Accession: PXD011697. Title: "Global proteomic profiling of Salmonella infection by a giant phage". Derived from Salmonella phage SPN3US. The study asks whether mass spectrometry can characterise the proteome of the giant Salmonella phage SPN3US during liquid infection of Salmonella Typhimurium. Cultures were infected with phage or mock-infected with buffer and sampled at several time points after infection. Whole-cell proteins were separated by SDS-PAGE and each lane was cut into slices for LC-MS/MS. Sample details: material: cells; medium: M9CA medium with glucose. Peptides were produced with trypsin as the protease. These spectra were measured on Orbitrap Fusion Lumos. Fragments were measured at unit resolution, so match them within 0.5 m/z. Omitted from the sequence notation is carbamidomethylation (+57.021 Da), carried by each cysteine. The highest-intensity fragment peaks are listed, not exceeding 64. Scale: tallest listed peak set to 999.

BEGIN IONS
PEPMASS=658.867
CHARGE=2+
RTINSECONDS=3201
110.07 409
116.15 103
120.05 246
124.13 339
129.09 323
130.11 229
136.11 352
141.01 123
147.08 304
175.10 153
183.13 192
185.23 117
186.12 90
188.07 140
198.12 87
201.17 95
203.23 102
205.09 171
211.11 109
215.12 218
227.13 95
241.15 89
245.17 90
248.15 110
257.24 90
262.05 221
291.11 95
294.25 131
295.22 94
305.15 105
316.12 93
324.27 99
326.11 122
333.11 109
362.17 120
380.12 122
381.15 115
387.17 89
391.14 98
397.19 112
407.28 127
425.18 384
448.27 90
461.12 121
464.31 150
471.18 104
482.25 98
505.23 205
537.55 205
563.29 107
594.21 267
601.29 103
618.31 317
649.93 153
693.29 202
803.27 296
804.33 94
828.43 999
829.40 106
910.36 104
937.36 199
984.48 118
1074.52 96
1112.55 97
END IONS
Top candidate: GM(+15.99)GAGVPILGTVTK, 99%
Elemental formula: C57H101N15O18S; Monoisotopic mass: 1315.7170 Da; Explained intensity: 37%; Bond coverage: 10 of 13; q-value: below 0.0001; Measured neutral mass: 1315.719 Da; Order taken from the database: G1-M2, P7-I8, T11-V12
Annotated peaks: y1-H2O at 129.09, y1 at 147.08, b2 at 205.09, y2 at 248.15, b3 at 262.05, a4 at 305.15, b4 at 333.11, a5 at 362.17, y4 at 448.27, a6 at 461.12, y9++ at 464.31, b6-H2O at 471.18, y5 at 505.23, y6-NH3 at 601.29, y6 at 618.31, precursor-H2O++ at 649.93, y8 at 828.43, y8 13C at 829.40, y10 at 984.48, y12 at 1112.55